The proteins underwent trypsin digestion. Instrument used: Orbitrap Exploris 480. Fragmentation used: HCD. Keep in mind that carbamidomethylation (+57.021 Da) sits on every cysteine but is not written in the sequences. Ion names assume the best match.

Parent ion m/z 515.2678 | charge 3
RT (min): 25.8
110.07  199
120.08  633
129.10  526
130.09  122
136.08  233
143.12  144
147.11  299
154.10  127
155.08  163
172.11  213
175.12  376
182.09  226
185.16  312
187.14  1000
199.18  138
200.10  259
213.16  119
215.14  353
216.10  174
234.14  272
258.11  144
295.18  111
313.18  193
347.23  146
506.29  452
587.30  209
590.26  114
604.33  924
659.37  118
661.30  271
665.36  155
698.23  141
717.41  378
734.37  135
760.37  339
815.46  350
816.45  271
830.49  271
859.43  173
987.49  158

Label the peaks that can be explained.
  175.12 y1 +R
  590.26 y4 +YHD
  661.30 y5 +A
  760.37 y6 +V
  859.43 y7 +V
  987.49 y9 +GA
  215.14 b2 +TL
  187.14 a2
  258.11 internal EGA
  110.07 imm H
  136.08 imm Y

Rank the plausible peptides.
TLVNEGAVVAYHDR (confidence 0.99)
Likely co-fragmented peptide: QALIGAELSK, charge 2, m/z 515.30; its peaks: y1 147.11, b2 200.10, y2 234.14, b3 313.18, y3 347.23, y6 604.33, y7 717.41, y8 830.49